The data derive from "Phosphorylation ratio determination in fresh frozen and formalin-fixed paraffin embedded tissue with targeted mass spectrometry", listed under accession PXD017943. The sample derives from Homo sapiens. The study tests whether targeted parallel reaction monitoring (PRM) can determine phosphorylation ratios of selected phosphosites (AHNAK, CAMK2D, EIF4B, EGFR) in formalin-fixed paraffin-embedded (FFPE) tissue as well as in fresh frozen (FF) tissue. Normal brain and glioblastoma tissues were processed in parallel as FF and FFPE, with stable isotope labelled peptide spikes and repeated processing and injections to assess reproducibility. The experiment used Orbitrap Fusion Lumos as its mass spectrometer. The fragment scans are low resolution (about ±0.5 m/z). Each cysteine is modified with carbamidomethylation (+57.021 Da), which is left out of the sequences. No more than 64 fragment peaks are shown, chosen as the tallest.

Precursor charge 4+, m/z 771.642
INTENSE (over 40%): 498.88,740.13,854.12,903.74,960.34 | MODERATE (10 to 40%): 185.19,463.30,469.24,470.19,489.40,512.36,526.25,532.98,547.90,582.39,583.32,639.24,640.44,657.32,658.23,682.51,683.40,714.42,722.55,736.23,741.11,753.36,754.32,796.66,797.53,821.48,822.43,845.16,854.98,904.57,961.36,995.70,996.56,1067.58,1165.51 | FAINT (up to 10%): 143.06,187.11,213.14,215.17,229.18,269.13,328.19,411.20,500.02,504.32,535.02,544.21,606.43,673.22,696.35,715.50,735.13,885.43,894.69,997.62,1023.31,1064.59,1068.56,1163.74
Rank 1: T[Phospho]PESFLGPNAALVDLDSLVSRPGPTPPGAK
P(correct): 75%
Next best: TPES[Phospho]FLGPNAALVDLDSLVSRPGPTPPGAK, 25%
The peaks do not settle the modification site.
Protein match: Epsin-1 (EPN1, Q9Y6I3)
Residues: 470-499
Peak annotations, taking the likeliest candidate: y17(2+) (854.12); y18(2+) (903.74); y15(2+) (740.13); y19(2+) (960.34); b11(2+) (583.32); y16(2+) (796.66); y5 (469.24); y12(2+) (582.39); b11-H3PO4 (1067.58); y11(2+) (532.98); b10-H3PO4 (996.56); b6-H3PO4 (657.32); b7-H3PO4 (714.42); y10(2+) (489.40); y20(2+) (995.70); y9 (821.48); y5 M+1 (470.19); b11 (1165.51); y9(2+) (411.20); y11 (1064.59); b7-H3PO4 M+1 (715.50); b9 (1023.31); b11-H3PO4 M+1 (1068.56); b5-H3PO4 (544.21); b10-H3PO4 M+1 (997.62); y12 (1163.74)